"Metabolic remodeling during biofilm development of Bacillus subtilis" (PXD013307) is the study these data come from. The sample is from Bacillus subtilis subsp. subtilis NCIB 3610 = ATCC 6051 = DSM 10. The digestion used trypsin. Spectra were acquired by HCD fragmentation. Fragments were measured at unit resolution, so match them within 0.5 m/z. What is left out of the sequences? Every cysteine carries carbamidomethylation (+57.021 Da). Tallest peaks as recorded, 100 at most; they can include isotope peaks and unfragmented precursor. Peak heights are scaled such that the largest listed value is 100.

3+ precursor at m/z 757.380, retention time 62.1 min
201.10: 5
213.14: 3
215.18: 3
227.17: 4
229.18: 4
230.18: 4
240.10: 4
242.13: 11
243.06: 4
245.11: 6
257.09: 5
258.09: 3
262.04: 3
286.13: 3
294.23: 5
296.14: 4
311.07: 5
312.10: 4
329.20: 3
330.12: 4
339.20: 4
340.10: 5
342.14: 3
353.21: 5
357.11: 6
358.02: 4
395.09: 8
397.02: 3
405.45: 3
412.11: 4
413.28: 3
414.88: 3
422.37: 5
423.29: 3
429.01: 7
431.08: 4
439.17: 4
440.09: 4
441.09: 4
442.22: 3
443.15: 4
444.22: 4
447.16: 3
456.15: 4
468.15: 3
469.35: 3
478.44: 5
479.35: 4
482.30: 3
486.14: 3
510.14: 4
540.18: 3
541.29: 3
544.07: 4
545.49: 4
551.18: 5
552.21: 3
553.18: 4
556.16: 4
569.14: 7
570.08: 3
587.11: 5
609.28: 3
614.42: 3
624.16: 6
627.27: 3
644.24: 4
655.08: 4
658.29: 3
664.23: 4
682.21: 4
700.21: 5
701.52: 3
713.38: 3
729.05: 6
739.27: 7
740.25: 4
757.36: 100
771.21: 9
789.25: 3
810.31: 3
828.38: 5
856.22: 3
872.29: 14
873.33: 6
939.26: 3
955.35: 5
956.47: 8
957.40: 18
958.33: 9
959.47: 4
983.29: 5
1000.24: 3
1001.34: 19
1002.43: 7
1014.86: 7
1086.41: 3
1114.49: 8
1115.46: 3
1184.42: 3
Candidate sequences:
1) EDLQTLQQLSIETFNDTFK: 99%
Modifications: none
Calculated monoisotopic mass: 2269.1114 Da
Explained intensity: 28%
Protein: Spermidine/spermine N(1)-acetyltransferase (paiA, P21340)
Residues: 11-29
Order not fixed by the main ion series: E1-D2, L9-S10, T17-K19
Fragment ions: 245.11 [b(2)+]; 330.12 [a(3)+]; 395.09 [y(3)+]; 486.14 [b(4)+]; 510.14 [y(4)+]; 569.14 [b(5)-H2O+]; 570.08 [b(5)-H2O+ 13C]; 587.11 [b(5)+]; 624.16 [y(5)+]; 682.21 [b(6)-H2O+]; 700.21 [b(6)+]; 771.21 [y(6)+]; 810.31 [b(7)-H2O+]; 828.38 [b(7)+]; 872.29 [y(7)+]; 873.33 [y(7)+ 13C]; 956.47 [b(8)+]; 957.40 [y(16)++]; 983.29 [y(8)-H2O+]; 1001.34 [y(8)+]; 1002.43 [y(8)+ 13C]; 1114.49 [y(9)+]; 1115.46 [y(9)+ 13C]